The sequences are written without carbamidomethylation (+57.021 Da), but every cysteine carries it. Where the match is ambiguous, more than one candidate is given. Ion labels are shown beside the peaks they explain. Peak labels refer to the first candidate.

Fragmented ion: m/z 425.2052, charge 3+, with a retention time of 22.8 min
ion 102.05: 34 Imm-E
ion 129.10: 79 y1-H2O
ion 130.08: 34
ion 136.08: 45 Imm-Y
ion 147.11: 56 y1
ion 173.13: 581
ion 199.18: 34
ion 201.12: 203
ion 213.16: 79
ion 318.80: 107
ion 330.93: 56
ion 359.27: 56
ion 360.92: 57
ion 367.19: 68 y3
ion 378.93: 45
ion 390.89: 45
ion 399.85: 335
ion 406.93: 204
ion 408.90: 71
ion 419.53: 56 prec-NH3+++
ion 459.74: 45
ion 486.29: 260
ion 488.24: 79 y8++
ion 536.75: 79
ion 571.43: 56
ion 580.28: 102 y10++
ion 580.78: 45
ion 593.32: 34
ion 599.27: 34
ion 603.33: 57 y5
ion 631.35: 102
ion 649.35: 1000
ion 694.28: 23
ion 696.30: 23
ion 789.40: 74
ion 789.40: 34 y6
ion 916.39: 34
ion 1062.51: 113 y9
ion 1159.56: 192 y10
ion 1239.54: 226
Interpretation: NPSGEWHVGYK
Confidence in the match: 99%
Mods: none
Calculated mass: 1272.5887 Da
Precursor error: +3.9 ppm
Intensity explained: 19%
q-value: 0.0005

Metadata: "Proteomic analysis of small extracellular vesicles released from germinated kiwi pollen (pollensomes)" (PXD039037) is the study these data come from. Sample source (organism): Actinidia chinensis. Sample conditions: material: extracellular vesicles from pollen; treatment: germinated pollen; medium: germination medium (10% sucrose, boric acid, calcium nitrate). Protein cleavage by trypsin. The experiment used TripleTOF 6600 as its mass spectrometer.